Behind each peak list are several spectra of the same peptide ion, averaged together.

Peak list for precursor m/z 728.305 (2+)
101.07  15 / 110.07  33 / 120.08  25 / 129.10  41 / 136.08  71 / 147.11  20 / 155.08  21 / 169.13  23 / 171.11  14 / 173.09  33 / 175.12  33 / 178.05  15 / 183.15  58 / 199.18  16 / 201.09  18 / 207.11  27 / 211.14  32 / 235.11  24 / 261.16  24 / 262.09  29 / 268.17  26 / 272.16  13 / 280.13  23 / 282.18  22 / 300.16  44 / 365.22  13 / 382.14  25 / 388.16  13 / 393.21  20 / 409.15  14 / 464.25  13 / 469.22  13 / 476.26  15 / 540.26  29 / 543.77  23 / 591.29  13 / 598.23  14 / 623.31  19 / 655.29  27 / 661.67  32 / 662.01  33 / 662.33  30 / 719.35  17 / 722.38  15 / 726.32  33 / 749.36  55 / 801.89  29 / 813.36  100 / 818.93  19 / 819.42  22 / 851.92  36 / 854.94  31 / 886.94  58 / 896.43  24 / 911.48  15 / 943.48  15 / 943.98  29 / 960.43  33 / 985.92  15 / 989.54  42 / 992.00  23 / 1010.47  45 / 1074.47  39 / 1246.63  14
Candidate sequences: {"YAM[Oxidation]NFSADAFM[Oxidation]R": 0.99}
Modified residues: oxidation on M3 and oxidation on M11; Chemical formula: C63H90N16O20S2; Monoisotopic mass: 1454.5959 Da; Matched intensity: 39%; From protein: UDP-3-O-acyl-N-acetylglucosamine deacetylase (lpxC, P0A725); Location: 173-184; Species: Escherichia coli; Order taken from the database: Y1-A2, F10-M11
Marked peaks: 120.08 (imm. F) | 136.08 (imm. Y) | 175.12 (y1) | 207.11 (a2) | 235.11 (b2) | 382.14 (b3) | 409.15 (internal M[Oxidation]NF) | 469.22 (y3) | 476.26 (y4-64) | 540.26 (y4) | 591.29 (y5-64) | 655.29 (y5) | 662.33 (y6-64) | 726.32 (y6) | 749.36 (y7-64) | 813.36 (y7) | 896.43 (y8-64) | 960.43 (y8) | 1010.47 (y9-64) | 1074.47 (y9)

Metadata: Source species: Escherichia coli. Fragmentation | HCD.